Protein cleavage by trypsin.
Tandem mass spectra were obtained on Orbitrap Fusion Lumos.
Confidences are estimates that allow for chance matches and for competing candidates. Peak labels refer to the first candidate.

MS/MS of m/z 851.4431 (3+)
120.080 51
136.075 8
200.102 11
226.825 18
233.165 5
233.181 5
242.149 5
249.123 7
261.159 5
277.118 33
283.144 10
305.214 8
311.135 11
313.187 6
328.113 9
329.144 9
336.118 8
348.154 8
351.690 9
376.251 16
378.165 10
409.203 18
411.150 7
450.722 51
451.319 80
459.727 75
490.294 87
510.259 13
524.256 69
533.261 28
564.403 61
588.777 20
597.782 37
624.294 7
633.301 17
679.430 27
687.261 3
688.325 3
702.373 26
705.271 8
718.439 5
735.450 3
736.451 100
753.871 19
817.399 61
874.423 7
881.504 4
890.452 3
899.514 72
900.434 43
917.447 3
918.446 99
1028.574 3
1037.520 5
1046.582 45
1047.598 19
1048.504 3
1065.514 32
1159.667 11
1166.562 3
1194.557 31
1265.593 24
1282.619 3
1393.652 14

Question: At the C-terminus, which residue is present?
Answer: That is lysine (K).

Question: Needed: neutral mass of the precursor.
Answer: 2551.307 Da, obtained as 3 × (m/z − 1.00728).

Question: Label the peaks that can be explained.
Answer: 120.080: imm(F), 136.075: imm(Y), 200.102: internal AQ, 233.165: internal LF-CO, 242.149: internal QL, 249.123: internal TF, 261.159: internal LF, 277.118: internal FE, 305.214: cleaved tag, 311.135: internal EAQ-H2O, 313.187: internal AQL, 328.113: internal PDD, 329.144: internal EAQ, 336.118: internal YGD, 348.154: internal FEA, 376.251: b1, 378.165: internal TFE, 451.319: y1, 490.294: b2, 564.403: y2, 679.430: y3, 702.373: b4, 705.271: internal PDDTFE, 718.439: y4-H2O, 736.451: y4, 817.399: b5, 881.504: y5-H2O, 890.452: a6, 899.514: y5, 900.434: b6-H2O, 918.446: b6, 1028.574: y6-H2O, 1037.520: a7, 1046.582: y6, 1065.514: b7, 1159.667: y7, 1166.562: a8, 1194.557: b8, 1265.593: b9, 1393.652: b10

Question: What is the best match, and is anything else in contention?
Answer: (+304.21)-ANPDDTFEAQLFYGDLK(+304.21) 0.99